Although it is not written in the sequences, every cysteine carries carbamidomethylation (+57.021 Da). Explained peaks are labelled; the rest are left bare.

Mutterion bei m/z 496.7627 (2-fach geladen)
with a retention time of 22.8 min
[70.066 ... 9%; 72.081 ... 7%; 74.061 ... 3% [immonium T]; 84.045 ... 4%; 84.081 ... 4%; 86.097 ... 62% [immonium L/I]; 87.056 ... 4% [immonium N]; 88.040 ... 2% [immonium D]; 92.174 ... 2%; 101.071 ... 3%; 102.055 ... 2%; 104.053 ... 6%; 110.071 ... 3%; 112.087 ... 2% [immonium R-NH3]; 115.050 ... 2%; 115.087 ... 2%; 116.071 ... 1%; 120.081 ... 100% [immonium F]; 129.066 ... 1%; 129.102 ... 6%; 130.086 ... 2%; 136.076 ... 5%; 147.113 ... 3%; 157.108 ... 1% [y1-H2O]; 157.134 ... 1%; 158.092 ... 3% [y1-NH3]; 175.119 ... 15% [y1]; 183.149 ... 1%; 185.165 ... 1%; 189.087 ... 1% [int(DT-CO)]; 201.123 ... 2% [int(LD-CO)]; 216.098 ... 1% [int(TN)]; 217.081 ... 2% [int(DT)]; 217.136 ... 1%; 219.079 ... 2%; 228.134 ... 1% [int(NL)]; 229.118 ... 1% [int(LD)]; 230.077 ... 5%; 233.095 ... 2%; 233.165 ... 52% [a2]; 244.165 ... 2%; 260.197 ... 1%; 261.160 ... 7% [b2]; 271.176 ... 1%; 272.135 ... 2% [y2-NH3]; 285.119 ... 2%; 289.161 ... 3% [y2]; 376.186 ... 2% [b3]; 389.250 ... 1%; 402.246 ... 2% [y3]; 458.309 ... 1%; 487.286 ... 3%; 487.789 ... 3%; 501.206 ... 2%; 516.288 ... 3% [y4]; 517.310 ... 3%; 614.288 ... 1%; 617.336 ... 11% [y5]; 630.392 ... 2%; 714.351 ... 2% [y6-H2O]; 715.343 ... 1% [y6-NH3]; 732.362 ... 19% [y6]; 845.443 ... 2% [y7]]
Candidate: FLDTNLNR
Probability: 0.99
PTMs: none
Calculated mass: 991.5087 Da
Precursor error: +2.2 ppm
Share of listed intensity explained: 76%
Bond coverage: 7 of 7
Taxon: Aliivibrio salmonicida
Observed mass: 991.511 Da

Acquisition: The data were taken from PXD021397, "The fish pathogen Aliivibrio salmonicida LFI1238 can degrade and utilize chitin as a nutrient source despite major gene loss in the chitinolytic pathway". The analysed material came from Aliivibrio salmonicida LFI1238. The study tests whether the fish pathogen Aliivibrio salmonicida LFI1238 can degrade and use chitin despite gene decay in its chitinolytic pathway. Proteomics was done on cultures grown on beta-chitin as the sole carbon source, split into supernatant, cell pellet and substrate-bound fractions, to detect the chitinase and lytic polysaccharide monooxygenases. Experimental condition: strain: LFI1238; medium: minimal medium with 1% beta-chitin as sole carbon source; time: mid-exponential phase. The protease used was trypsin. Acquisition details: instrument Q Exactive, fragmentation HCD.